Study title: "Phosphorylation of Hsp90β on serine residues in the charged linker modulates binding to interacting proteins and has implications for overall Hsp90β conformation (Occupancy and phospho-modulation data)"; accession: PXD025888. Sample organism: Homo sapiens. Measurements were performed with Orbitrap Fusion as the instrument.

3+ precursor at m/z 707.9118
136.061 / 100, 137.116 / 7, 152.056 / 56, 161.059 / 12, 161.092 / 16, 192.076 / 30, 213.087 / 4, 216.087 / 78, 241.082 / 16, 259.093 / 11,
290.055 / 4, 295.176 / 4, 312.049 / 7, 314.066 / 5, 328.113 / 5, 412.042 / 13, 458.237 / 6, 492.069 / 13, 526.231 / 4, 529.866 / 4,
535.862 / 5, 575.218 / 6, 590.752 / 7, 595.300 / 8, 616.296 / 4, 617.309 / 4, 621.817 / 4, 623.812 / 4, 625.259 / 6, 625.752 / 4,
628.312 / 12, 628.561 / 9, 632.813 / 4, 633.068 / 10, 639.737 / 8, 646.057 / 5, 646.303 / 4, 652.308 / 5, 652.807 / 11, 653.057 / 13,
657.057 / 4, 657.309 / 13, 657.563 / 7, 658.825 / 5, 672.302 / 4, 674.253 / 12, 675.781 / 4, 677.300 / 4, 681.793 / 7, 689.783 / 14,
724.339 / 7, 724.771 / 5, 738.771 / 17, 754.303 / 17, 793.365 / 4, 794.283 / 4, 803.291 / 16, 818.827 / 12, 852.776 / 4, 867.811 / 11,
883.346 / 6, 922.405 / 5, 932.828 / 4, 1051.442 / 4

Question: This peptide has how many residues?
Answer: 16 residues.

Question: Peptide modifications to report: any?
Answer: Yes, the peptide bears a heavy SILAC label on R1, phosphorylation on S6 and phosphorylation on S10.

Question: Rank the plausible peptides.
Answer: R[Label:13C(6)15N(4)]QYHES[Phospho]EEES[Phospho]EEEEAA (confident)

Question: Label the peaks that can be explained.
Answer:
161.092 → y2 +AA
295.176 → b2 +R[Label:13C(6)15N(4)]Q
458.237 → b3 +Y
595.300 → b4 +H
724.339 → b5 +E
575.218 → b8++ +S[Phospho]EE
639.737 → b9++ +E
793.365 → b6-H3PO4
922.405 → b7-H3PO4
1051.442 → b8-H3PO4
526.231 → b8-H3PO4++
590.752 → b9-H3PO4++
674.253 → b10-H3PO4++
738.771 → b11-H3PO4++
803.291 → b12-H3PO4++
867.811 → b13-H3PO4++

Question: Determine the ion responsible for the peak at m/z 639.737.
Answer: For m/z 639.737, the assignment is b9++: the first 9 residues (RQYHESEEE), charge 2+.

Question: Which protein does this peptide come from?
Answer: Probable RNA-binding protein EIF1AD (EIF1AD, Q8N9N8), residues 150 to 165.

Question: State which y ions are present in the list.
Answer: y2.